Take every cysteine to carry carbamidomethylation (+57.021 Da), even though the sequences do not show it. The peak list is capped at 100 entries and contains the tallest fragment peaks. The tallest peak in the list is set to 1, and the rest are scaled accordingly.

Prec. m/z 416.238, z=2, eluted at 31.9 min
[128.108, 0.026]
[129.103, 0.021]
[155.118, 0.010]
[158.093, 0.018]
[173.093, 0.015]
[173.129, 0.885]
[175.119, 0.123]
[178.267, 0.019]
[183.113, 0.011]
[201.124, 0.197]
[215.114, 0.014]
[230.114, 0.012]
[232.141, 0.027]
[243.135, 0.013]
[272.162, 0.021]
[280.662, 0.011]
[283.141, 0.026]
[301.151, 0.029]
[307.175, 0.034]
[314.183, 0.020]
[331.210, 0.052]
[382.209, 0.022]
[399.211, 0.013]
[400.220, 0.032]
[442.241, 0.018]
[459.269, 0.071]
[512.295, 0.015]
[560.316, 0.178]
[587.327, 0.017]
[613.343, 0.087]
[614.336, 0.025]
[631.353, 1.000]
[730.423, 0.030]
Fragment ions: 175.119 y1 +R; 232.141 y2 +G; 331.210 y3 +V; 459.269 y4 +Q; 560.316 y5 +T; 280.662 y5^2; 631.353 y6 +A; 730.423 y7 +V; 201.124 b2 +TV; 272.162 b3 +A; 158.093 y1-17; 215.114 y2-17; 314.183 y3-17; 442.241 y4-17; 613.343 y6-18; 307.175 y6-18^2; 183.113 b2-18; 173.129 a2; 173.093 int AT; 230.114 int TQ; 283.141 int ATQ-18; 301.151 int ATQ; 400.220 int VATQ
Call: TVATQVGR (prob. 99%)
Modifications: none | Formula: C34H62N12O12 | Matched intensity: 94% | Bonds covered: 7 of 7 | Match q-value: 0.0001 | Protein: ATP-binding protein (RHE_CH01181, Q2KB00) | Protein's organism: Rhizobium etli | Observed mass: 830.461 Da | Order taken from the database: none

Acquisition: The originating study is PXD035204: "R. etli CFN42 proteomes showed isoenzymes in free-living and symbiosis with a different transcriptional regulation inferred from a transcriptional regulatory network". This one is from Rhizobium etli CFN 42. Experimental condition: strain: CFN42; material: free-living cells; setting: free-living culture; time: 6 h growth; medium: minimal medium with ammonium chloride and succinate. Enzymatic digestion was performed using trypsin. Setup: LTQ, HCD.